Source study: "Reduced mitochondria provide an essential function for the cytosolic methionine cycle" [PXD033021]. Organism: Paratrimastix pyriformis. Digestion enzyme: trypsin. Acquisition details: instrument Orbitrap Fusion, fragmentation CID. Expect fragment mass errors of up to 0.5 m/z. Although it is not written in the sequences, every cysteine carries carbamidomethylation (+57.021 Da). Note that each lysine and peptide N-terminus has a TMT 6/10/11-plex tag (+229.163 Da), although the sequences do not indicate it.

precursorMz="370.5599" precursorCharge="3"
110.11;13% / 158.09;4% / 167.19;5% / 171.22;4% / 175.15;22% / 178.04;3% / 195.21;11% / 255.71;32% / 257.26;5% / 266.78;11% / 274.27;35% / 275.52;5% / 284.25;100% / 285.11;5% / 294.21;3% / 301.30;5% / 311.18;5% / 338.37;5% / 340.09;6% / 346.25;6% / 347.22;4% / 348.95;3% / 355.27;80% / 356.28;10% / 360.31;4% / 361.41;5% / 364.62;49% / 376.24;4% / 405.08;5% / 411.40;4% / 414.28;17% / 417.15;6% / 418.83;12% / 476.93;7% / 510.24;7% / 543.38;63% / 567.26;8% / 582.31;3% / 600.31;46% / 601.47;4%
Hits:
* ALEGHVVR [confident, 99%]
Mods: only the fixed ones; Molecular formula: C46[13C]4H85N14[15N]O13; Theoretical neutral mass: 1108.6556 Da; Intensity explained: 81%; Protein: CDK5 regulatory subunit-associated protein (PAPYR_4026, A0ABQ8UL81); Location: 172-179; Residues whose order the peaks leave open: H5-V6
Annotation: 110.11 imm H | 158.09 y1-17 | 175.15 y1 | 255.71 y4^2 | 274.27 y2 | 284.25 y5^2 | 301.30 b1 | 355.27 y3-18 | 356.28 y3-18 13C | 364.62 prec-18^3 | 414.28 b2 | 418.83 b6^2 | 510.24 y4 | 543.38 b3 | 567.26 y5 | 600.31 b4 | 601.47 b4 13C